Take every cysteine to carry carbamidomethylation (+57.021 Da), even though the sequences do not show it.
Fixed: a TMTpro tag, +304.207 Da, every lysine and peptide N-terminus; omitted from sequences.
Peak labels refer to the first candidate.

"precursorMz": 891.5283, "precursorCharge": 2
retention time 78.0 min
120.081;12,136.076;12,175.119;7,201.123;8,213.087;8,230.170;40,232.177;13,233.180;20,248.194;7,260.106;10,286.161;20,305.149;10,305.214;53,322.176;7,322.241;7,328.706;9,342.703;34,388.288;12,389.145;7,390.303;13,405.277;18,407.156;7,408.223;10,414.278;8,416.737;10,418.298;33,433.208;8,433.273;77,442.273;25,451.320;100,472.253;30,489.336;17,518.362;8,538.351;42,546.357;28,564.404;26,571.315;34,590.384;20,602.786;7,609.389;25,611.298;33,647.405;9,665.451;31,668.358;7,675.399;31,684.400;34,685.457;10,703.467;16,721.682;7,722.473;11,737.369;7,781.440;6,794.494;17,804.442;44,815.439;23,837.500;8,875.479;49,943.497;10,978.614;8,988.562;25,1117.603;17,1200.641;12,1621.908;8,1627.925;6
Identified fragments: y1 at 451.320, y2 at 564.404, y3 at 665.451, y4 at 794.494, y6 at 978.614, b1 at 433.273, b2 at 546.357, b3 at 675.399, b4 at 804.442, b5 at 875.479, b6 at 988.562, b7 at 1117.603, b8-H2O at 1200.641, a1 at 405.277, a2 at 518.362, a3 at 647.405, tag ion at 305.214
Proposed sequence: QLEEALETLK, probability 99%
Mods: only the fixed ones; Chemical formula: C67[13C]14H138N14[15N]4O25; Bonds covered: 9 of 9; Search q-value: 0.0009; Observed mass: 1781.042 Da
Likely interfering peptide: HELMQYDLETAAQDLASK, 3+, precursor 891.14. Ions: y2 at 538.351, b2 at 571.315, y3 at 609.389, b3 at 684.400, y4 at 722.473, b4 at 815.439, y5 at 837.500, b5 at 943.497

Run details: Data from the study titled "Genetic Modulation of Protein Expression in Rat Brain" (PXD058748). Species sampled: Rattus norvegicus. Protein digestion was performed with trypsin. Spectra from Orbitrap Fusion, fragmentation method HCD.